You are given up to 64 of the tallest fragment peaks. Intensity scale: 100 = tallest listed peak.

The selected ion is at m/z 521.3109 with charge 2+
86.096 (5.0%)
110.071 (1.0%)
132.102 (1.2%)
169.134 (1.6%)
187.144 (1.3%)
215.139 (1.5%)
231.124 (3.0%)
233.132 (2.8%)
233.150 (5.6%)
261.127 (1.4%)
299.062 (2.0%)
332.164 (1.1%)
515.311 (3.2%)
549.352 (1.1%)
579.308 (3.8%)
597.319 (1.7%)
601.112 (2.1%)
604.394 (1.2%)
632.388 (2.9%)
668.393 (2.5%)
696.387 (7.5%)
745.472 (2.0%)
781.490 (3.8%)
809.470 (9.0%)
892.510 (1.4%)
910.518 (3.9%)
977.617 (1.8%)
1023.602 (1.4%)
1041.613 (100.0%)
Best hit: M(ox)LAKHVITL
How sure: 99%
Chemical formula: C47H84N12O12S; Theoretical neutral mass: 1040.6052 Da; Error: +1.9 ppm; Explained intensity: 89%; Bond coverage: 6 of 8; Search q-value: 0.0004
Assignments:
- y1, 132.102
- y2, 233.150
- y7, 781.490
- b2, 261.127
- b3, 332.164
- b5, 597.319
- b6, 696.387
- b7, 809.470
- b8, 910.518
- y2-H2O, 215.139
- b5-H2O, 579.308
- b6-CH4SO, 632.388
- b7-CH4SO, 745.472
- b8-H2O, 892.510
- a2, 233.132
- a6, 668.393
- p, 1041.613
- immonium L/I, 86.096
- immonium H, 110.071

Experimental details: Origin (species): Homo sapiens. Sample details: run type: fraction series; strain: SK-N-MC expressing HLA-A*02:01; material: cells; health: Ewing sarcoma; treatment: untreated; extract: HLA class I peptides (bb7.2 immunoprecipitation); fraction: 2. Protease digestion: not performed. Spectra from Orbitrap Fusion.